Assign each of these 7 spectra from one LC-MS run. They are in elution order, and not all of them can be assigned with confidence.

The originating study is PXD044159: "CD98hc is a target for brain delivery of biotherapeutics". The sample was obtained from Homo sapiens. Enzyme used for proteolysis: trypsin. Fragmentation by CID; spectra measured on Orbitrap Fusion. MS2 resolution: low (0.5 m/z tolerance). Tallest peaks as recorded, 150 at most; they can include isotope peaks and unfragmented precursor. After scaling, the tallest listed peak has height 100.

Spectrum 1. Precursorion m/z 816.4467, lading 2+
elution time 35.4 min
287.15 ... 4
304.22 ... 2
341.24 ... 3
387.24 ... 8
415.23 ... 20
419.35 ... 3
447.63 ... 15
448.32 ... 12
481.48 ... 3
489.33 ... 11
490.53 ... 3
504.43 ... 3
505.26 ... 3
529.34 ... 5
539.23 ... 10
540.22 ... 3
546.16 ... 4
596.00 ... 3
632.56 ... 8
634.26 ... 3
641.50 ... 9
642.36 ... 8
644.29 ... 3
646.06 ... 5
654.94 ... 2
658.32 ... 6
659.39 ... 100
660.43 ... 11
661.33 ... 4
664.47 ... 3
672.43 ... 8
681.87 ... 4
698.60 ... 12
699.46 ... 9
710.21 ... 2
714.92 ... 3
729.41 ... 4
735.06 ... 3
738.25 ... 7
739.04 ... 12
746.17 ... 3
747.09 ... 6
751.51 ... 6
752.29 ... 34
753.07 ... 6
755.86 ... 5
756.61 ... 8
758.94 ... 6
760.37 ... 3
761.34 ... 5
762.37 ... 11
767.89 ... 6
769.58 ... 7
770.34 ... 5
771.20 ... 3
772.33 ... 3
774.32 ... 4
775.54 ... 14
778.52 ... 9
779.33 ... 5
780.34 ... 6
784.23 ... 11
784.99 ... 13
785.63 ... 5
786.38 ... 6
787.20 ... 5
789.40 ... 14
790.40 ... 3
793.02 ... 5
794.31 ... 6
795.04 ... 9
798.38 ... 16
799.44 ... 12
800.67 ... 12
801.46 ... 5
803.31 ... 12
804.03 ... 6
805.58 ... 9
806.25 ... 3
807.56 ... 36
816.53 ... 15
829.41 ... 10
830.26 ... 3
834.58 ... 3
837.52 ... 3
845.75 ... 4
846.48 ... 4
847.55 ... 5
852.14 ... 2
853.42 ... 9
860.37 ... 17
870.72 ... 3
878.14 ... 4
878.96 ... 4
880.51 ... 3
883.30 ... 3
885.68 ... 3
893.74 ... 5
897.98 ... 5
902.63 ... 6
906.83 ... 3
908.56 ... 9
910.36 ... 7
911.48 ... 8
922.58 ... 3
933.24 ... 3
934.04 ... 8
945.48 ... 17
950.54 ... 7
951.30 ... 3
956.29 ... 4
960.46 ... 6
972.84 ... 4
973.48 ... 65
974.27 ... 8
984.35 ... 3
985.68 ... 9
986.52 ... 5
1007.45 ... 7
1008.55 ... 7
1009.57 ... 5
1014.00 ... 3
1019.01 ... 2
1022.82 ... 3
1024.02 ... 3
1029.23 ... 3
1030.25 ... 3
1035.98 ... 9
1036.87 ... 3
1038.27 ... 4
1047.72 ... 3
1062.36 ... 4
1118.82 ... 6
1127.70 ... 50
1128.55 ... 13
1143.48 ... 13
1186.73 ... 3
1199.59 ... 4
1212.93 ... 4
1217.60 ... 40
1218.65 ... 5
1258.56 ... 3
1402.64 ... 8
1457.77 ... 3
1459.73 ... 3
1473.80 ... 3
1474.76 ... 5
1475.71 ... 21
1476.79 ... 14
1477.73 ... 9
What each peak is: 659.39: y4; 973.48: b8; 1217.60: y10; 807.56: p-H2O++; 415.23: b2; 860.37: b7; 945.48: a8; 1143.48: b10; 803.31: b6; 489.33: y2; 660.43: y4 13C; 829.41: y6; 387.24: a2; 672.43: b5; 786.38: b6-NH3; 960.46: y7; 1218.65: y10 13C; 1199.59: y10-H2O; 287.15: b1; 830.26: y6 13C; 490.53: y2 13C; 644.29: a5
Likeliest peptide: (tmt)-GQP(ox)GSMGLP(ox)GP(ox)K(tmt)
ID confidence: 0.70
Alternative assignments: nothing close

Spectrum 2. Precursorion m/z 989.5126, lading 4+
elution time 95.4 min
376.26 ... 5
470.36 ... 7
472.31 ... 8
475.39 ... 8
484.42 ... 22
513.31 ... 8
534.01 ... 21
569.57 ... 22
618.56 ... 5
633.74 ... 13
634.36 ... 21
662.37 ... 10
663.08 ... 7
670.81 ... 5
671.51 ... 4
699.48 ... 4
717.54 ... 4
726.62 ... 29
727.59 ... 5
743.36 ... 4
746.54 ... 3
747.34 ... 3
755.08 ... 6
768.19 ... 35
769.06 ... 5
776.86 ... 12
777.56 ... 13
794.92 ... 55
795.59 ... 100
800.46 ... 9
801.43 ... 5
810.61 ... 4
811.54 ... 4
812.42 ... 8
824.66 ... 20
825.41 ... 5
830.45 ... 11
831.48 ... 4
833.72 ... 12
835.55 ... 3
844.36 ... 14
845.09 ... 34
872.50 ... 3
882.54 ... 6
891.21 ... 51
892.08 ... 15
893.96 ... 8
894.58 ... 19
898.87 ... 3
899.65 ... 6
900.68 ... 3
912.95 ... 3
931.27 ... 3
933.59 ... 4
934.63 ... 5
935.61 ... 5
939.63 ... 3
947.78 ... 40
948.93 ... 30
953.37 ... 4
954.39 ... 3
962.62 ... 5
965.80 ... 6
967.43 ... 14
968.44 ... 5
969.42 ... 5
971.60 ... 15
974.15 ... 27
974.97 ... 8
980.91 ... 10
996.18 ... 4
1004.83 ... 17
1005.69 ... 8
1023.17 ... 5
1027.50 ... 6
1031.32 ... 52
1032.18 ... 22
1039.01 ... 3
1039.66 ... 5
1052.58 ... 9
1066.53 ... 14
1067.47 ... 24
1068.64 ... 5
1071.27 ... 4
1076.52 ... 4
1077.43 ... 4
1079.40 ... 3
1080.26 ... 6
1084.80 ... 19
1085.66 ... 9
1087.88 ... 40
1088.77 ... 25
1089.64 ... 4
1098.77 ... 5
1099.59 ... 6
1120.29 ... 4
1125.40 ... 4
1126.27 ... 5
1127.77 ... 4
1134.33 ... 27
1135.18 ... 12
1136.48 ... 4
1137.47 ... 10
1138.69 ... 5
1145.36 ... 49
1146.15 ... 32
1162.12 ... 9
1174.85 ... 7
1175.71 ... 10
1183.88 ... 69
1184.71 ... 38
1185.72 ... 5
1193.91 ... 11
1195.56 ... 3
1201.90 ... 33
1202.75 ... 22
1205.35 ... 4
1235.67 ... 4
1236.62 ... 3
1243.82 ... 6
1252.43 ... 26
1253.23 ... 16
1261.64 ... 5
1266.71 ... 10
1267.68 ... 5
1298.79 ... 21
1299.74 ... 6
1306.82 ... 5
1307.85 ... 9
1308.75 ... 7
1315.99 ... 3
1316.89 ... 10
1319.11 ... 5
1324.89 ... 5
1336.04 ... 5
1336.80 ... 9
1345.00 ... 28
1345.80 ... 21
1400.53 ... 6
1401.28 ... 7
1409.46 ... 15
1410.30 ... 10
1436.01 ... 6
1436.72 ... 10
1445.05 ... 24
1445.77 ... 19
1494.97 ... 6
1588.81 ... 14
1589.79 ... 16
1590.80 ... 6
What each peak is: 1183.88: b20++; 794.92: y12++; 1031.32: y16++; 891.21: b15++; 1145.36: y18++; 947.78: b16++; 1087.88: y17++; 1201.90: y19++; 726.62: b12++; 974.15: y15++; 484.42: b7++; 569.57: b9++ or b3; 534.01: b8++; 1589.79: y12 13C; 1588.81: y12; 967.43: b7; 1066.53: b8; 633.74: b10++; 833.72: b14++; 776.86: b13++; 830.45: b6; 1137.47: b9; 1316.89: y21++; 1266.71: b10; 662.37: b11++; 1307.85: y21-H2O++; 800.46: y4; 1162.12: y30+++; 812.42: b6-H2O; 893.96: y14++; 472.31: b2; 513.31: y2; 899.65: y5; 1027.50: y6; 1267.68: b10 13C; 1098.77: y7; 376.26: y1; 801.43: y4 13C; 968.44: b7 13C; 1306.82: y9; 831.48: b6 13C; 1235.67: y8; 699.48: y3; 743.36: b5; 900.68: y5 13C; 1236.62: y8 13C
Likeliest peptide: (tmt)-IEPSSSHVAEGQTLDLN(deam)C(cam)VVPGQAHAQVTWHK(tmt)
ID confidence: 0.45
Alternative assignments: (tmt)-IEPSSSHVAEGQTLDLNC(cam)VVPGQAHAQVTWHK(tmt) via the M+1 peak, 0.30; (tmt)-IEPSSSHVAEGQ(deam)TLDLNC(cam)VVPGQAHAQVTWHK(tmt), 0.20
Source protein: Basement membrane-specific heparan sulfate proteoglycan core protein (HSPG2, P98160)

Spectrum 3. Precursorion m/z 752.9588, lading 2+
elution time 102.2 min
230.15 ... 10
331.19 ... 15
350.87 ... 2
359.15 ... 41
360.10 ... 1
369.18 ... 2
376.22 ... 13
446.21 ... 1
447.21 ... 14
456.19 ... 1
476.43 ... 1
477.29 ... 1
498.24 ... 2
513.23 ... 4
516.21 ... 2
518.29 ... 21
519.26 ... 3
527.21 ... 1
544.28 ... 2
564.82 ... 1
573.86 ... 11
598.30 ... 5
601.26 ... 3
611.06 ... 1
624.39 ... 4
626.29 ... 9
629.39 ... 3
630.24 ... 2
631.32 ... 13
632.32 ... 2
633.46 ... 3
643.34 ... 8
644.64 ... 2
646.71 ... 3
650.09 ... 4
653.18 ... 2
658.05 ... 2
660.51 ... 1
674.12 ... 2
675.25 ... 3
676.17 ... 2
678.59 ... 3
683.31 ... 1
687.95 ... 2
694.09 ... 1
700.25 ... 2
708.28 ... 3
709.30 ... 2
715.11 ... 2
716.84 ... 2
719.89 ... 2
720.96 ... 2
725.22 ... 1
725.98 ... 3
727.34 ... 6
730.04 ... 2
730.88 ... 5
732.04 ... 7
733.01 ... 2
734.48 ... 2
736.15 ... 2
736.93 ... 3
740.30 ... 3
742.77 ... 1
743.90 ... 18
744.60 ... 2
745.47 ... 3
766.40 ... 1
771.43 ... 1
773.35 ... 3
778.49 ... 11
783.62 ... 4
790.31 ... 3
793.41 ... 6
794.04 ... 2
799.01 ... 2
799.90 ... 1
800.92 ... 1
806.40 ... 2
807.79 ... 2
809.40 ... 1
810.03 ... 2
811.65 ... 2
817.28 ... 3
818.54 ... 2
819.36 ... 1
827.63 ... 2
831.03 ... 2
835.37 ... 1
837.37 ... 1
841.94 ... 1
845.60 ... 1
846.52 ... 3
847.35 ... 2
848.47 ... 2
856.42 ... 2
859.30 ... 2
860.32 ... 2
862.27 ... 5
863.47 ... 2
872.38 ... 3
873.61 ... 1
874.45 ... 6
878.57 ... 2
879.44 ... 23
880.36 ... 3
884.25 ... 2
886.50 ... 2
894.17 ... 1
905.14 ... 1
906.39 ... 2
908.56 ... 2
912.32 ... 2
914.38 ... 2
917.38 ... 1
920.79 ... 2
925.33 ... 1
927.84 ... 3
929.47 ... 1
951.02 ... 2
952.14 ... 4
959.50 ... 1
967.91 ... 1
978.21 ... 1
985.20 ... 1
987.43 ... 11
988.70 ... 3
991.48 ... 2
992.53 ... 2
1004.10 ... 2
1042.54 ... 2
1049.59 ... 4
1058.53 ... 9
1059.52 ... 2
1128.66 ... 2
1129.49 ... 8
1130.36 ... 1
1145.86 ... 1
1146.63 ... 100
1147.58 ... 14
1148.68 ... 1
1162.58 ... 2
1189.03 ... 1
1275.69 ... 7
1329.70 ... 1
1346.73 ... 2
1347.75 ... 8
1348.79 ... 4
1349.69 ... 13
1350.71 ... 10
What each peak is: 1146.63: y9; 359.15: b1; 879.44: y6; 518.29: y3; 743.90: p-H2O++; 331.19: a1; 447.21: y2; 1147.58: y9 13C; 376.22: y1; 631.32: y4; 987.43: b7; 778.49: y5; 573.86: y9++; 626.29: b4; 1058.53: b8; 1129.49: b9; 727.34: b5; 874.45: b6; 598.30: a4; 1049.59: y8; 513.23: b3; 880.36: y6 13C; 519.26: y3 13C; 856.42: b6-H2O; 1128.66: y9-H2O; 992.53: y7; 632.32: y4 13C; 1059.52: b8 13C; 1130.36: b9 13C; 360.10: b1 13C
Likeliest peptide: (tmt)-Q(deam)PGITFIAAK(tmt)
ID confidence: 0.99
Alternative assignments: nothing close
Matched intensity: 56%
Cleavages seen: 9 of 9
Source protein: Cathepsin D (CTSD, P07339)

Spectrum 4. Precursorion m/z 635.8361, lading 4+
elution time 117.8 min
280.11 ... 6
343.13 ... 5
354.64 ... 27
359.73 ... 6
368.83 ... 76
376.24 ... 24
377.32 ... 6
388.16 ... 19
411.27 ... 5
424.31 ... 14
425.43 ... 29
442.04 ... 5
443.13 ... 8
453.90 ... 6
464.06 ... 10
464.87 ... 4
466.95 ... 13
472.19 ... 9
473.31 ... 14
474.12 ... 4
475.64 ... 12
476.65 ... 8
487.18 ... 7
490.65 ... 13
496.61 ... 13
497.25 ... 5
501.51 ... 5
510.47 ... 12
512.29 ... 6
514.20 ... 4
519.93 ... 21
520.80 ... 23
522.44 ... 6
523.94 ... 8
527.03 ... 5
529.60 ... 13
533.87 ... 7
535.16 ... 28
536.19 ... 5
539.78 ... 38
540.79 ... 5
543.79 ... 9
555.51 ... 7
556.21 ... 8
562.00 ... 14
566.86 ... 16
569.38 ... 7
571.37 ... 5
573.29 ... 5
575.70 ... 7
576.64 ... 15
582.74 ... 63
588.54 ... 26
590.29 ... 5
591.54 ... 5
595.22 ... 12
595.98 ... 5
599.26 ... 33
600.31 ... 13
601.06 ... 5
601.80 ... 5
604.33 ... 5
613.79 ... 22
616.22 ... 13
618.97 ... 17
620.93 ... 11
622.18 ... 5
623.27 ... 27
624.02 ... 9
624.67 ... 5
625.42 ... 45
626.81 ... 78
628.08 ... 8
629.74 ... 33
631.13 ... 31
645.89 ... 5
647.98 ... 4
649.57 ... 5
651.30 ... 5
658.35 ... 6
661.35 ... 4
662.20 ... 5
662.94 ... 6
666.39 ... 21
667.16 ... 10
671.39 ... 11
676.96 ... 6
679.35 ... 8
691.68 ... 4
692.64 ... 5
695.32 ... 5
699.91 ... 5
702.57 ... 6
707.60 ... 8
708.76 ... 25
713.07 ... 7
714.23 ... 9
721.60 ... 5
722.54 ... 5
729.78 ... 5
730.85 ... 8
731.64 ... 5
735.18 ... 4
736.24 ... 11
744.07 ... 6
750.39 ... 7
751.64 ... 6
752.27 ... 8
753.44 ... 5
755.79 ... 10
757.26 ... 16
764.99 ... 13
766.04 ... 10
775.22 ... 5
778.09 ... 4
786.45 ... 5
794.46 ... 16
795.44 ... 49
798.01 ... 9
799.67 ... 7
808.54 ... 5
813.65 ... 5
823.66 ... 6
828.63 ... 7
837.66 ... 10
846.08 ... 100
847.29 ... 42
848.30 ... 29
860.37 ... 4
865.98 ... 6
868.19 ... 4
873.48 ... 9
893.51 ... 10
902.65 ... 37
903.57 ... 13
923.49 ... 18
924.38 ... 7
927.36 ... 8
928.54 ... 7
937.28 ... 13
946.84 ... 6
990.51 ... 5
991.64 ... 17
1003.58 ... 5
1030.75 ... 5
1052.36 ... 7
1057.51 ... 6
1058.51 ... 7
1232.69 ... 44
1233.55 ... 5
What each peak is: 846.08: y14++; 368.83: b5++; 582.74: b14+++; 795.44: y13++; 625.42: b15+++; 539.78: b13+++; 902.65: y15++; 599.26: b4; 631.13: p-H2O++++; 425.43: b6++; 535.16: y4; 666.39: y5; 388.16: y3; 923.49: y7; 794.46: y6; 937.28: b15++; 600.31: b4 13C; 595.22: y9++; 736.24: b5; 464.06: y11+++; 873.48: b14++; 924.38: y7 13C; 1052.36: y8; 536.19: y4 13C; 343.13: b1
Likeliest peptide: (tmt)-LQGAHLTSILSHEEQMFVNR via the M+1 peak
ID confidence: 0.90
Alternative assignments: nothing close
Matched intensity: 36%
Cleavages seen: 13 of 19
Source protein: Versican core protein (VCAN, P13611)

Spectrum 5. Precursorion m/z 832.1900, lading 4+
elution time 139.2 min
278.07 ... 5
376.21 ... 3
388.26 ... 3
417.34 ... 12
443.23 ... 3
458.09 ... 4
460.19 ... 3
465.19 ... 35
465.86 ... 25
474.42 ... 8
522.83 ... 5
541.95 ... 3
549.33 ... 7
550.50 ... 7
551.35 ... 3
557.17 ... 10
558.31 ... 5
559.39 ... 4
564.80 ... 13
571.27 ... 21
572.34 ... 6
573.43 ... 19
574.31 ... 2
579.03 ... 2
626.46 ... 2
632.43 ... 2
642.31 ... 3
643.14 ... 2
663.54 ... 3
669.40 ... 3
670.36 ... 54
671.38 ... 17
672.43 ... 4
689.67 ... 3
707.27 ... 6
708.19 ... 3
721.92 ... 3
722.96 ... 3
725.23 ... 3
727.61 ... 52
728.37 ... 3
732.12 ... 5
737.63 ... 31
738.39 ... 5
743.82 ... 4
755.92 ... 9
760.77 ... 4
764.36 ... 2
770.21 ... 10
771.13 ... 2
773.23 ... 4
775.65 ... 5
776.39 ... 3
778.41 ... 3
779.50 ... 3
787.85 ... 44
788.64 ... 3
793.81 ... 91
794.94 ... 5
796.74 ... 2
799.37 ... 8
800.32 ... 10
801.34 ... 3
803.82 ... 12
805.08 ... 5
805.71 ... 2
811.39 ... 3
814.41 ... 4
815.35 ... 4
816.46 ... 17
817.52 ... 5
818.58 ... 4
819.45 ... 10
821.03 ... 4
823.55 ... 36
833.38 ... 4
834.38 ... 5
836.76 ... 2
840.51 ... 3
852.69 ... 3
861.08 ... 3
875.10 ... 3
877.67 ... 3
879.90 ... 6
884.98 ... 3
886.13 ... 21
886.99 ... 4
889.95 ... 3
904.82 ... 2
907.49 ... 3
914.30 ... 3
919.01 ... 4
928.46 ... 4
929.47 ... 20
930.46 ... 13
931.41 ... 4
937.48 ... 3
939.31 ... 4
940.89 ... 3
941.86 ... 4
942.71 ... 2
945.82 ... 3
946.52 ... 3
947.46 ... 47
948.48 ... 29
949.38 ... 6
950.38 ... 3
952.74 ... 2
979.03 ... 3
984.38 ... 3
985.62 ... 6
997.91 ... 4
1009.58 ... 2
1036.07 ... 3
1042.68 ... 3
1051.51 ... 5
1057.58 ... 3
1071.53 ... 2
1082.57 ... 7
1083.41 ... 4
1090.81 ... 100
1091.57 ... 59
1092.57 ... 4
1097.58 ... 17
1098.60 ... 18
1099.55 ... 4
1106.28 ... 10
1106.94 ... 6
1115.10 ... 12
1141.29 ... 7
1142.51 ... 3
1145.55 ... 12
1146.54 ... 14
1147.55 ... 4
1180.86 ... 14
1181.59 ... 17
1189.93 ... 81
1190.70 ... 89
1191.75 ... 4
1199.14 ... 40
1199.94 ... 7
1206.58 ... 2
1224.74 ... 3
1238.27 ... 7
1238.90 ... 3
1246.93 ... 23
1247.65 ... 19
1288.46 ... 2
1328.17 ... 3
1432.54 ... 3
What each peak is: 1090.81: y19++; 793.81: y21+++; 1189.93: y21++; 727.61: y19+++; 1199.14: b19++; 465.19: y8++; 1246.93: y22++; 886.13: y23+++ or b14++; 929.47: y8; 1247.65: b20++; 816.46: b5-H2O; 1097.58: y10; 1146.54: b8; 1115.10: b17++; 1106.28: b17-H2O++; 817.52: b5-H2O 13C; 834.38: b5; 1147.55: b8 13C; 443.23: b2; 884.98: y15++; 1328.17: y23++
Likeliest peptide: (tmt)-NVQ(deam)VYNPTPNSLDVRWDPAPGPVLQYR
ID confidence: 0.20
Alternative assignments: (tmt)-NVQVYNPTPNSLDVR(cit)WDPAPGPVLQYR, 0.15; (tmt)-N(deam)VQVYNPTPNSLDVRWDPAPGPVLQYR, 0.15; (tmt)-NVQVYNPTPN(deam)SLDVRWDPAPGPVLQYR, 0.10
The doubt is over which residue is modified.

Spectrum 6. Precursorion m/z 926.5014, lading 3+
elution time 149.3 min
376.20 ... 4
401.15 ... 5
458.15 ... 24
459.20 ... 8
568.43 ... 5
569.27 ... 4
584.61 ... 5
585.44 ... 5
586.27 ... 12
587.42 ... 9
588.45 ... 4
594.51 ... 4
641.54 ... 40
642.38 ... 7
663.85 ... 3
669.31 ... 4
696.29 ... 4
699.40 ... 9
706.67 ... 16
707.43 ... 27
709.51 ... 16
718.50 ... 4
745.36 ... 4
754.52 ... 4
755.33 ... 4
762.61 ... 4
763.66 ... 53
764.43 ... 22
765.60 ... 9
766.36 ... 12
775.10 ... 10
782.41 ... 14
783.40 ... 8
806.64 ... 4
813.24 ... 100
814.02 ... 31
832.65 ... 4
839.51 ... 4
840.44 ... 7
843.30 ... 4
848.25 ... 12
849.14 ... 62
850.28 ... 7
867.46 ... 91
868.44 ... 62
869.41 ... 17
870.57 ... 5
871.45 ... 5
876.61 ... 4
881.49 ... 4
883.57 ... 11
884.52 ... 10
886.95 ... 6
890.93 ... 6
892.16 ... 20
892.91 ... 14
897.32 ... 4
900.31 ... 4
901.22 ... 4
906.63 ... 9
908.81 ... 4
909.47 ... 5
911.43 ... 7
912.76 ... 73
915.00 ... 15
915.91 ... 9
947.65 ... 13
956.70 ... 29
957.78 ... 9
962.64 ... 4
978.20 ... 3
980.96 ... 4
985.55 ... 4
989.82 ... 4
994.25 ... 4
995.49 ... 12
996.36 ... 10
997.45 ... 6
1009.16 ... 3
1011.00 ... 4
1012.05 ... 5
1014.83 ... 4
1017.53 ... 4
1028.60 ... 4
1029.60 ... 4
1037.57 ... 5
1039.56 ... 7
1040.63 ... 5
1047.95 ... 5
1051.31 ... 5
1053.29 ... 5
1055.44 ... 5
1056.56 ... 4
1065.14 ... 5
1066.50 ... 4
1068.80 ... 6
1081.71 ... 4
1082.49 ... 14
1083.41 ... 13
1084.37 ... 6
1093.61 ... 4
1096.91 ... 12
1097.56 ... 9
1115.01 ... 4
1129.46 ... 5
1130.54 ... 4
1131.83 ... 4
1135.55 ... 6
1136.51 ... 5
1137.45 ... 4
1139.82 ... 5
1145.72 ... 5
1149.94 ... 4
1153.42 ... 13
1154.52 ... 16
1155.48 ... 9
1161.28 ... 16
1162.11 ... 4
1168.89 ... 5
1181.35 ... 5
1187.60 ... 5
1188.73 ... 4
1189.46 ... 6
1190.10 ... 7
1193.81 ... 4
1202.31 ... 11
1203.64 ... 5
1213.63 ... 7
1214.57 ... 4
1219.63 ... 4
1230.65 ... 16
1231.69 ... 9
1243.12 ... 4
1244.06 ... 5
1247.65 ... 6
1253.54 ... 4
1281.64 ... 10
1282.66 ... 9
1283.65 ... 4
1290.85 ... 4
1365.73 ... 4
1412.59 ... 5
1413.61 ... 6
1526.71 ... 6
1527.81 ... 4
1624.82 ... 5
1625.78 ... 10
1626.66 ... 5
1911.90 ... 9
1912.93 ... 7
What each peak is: 813.24: b13++; 867.46: y8; 868.44: y8 13C; 763.66: b12++; 641.54: b10++; 458.15: y4; 892.16: b15++; 782.41: b5; 1082.49: y10; 1153.42: y11; 586.27: y5; 995.49: y9; 848.25: b14++; 1096.91: b19++; 883.57: b6; 1281.64: b10; 1282.66: b10 13C; 699.40: y6; 783.40: b5 13C; 459.20: y4 13C; 1135.55: y11-H2O; 1412.59: b11; 1624.82: b13; 401.15: y3; 669.31: b4; 1365.73: y13
Likeliest peptide: (tmt)-PDVQITGNNIMLVASQPALQGPER
ID confidence: 0.99
Alternative assignments: nothing close
Matched intensity: 37%
Cleavages seen: 14 of 23
Source protein: Basement membrane-specific heparan sulfate proteoglycan core protein (HSPG2, P98160)
Cleavage: one end was not made by the enzyme

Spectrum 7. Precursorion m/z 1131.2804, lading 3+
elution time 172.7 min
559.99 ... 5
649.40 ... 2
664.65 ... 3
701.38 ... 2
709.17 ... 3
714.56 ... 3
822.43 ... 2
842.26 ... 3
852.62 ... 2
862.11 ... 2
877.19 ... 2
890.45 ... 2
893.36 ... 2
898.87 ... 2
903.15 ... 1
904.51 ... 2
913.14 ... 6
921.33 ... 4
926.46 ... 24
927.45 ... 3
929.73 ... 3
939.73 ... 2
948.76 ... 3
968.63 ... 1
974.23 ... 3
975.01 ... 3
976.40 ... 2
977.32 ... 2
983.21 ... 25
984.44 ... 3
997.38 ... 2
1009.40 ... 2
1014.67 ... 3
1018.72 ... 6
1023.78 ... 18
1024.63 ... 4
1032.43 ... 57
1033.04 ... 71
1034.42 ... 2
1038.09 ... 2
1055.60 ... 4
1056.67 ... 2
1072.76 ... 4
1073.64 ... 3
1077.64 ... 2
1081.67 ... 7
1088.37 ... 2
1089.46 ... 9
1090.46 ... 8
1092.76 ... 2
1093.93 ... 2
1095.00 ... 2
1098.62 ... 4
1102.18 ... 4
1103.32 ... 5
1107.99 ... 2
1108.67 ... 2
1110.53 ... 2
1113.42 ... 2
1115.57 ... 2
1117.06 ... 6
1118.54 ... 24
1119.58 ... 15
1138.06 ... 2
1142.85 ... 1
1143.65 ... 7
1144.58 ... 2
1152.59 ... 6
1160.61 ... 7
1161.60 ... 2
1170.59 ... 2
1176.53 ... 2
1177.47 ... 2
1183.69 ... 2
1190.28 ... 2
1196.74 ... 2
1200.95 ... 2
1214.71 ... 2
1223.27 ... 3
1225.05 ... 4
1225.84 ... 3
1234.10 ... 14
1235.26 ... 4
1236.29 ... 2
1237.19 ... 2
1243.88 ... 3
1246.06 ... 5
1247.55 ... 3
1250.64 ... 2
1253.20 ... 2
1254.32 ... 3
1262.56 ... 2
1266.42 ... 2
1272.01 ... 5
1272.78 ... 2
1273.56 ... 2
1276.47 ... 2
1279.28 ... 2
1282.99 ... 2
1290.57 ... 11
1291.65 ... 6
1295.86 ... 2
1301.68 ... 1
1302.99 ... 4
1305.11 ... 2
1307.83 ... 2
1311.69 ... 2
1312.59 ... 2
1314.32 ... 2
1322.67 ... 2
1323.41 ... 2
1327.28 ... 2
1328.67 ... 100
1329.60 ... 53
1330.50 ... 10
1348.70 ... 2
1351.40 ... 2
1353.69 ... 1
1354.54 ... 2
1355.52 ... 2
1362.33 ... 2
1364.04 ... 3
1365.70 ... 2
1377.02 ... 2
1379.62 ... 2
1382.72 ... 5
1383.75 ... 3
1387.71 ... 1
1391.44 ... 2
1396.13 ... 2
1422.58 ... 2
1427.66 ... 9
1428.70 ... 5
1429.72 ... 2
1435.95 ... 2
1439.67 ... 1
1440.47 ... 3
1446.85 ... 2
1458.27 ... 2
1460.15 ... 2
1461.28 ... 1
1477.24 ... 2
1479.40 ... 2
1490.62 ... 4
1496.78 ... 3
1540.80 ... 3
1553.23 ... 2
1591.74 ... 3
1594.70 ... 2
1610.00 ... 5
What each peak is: 1328.67: y12; 1033.04: b17++; 1329.60: y12 13C; 983.21: b16++; 1118.54: y10; 926.46: b15++; 1023.78: b17-H2O++; 1119.58: y10 13C; 1427.66: y13; 1143.65: b7; 1160.61: y23++; 1428.70: y13 13C; 1382.72: b10; 1496.78: b12; 1383.75: b10 13C; 1540.80: y14; 1144.58: b7 13C
Likeliest peptide: QYK(tmt)LFYAPAAGGPEELVPIPGNTNYAILR
ID confidence: 0.99
Alternative assignments: nothing close
Matched intensity: 46%
Cleavages seen: 8 of 28
Source protein: Collagen alpha-1(XII) chain (COL12A1, Q99715)